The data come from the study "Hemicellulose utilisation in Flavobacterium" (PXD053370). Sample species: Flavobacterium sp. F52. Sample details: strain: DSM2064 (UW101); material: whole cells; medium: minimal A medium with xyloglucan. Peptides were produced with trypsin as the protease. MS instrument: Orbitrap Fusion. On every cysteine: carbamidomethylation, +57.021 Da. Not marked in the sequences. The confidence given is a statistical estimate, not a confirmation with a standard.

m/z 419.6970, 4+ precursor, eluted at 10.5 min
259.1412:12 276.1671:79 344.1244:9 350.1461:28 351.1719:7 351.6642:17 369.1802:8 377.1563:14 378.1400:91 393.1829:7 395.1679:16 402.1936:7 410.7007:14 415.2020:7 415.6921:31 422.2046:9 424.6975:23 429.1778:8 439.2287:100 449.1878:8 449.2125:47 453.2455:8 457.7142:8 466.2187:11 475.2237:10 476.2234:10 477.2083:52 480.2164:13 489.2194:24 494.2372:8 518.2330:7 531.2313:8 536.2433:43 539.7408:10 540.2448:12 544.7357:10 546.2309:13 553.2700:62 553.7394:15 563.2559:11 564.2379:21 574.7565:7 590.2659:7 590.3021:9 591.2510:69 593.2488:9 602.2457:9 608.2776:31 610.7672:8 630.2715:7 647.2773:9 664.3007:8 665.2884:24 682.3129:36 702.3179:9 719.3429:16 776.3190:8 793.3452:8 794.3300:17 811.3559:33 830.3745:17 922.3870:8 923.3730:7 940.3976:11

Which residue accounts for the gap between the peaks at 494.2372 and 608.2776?
Observed 114.0404, residue mass 114.0429, matched to asparagine (N).

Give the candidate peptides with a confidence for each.
QEHVNKEEENYTR (near certain, 99%)

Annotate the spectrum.
y2 (276.1671) | y3 (439.2287) | y4 (553.2700) | y5 (682.3129) | y6 (811.3559) | y7 (940.3976) | b3 (395.1679) | b4 (494.2372) | b5 (608.2776) | y2-NH3 (259.1412) | y3-NH3 (422.2046) | y4-NH3 (536.2433) | y5-H2O (664.3007) | y5-NH3 (665.2884) | y6-H2O (793.3452) | y6-NH3 (794.3300) | y7-H2O (922.3870) | y7-NH3 (923.3730) | b3-H2O (377.1563) | b3-NH3 (378.1400) | b4-H2O (476.2234) | b4-NH3 (477.2083) | b5-H2O (590.2659) | b5-NH3 (591.2510) | b6-NH3 (719.3429) | b7-NH3++ (424.6975) | b8-NH3++ (489.2194) | b9-NH3++ (553.7394) | b10-NH3++ (610.7672) | int EHVN (480.2164)

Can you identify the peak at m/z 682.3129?
The annotation at m/z 682.3129 is y5, which stands for the last 5 residues (ENYTR), charge 1+.

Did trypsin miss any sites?
Total missed: 1 (after K6).

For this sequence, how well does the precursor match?
Using the theoretical m/z of 419.6972, one obtains an error of -0.5 ppm.

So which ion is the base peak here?
The identity of the m/z 439.2287 peak is y3: the last 3 residues (YTR), charge 1+.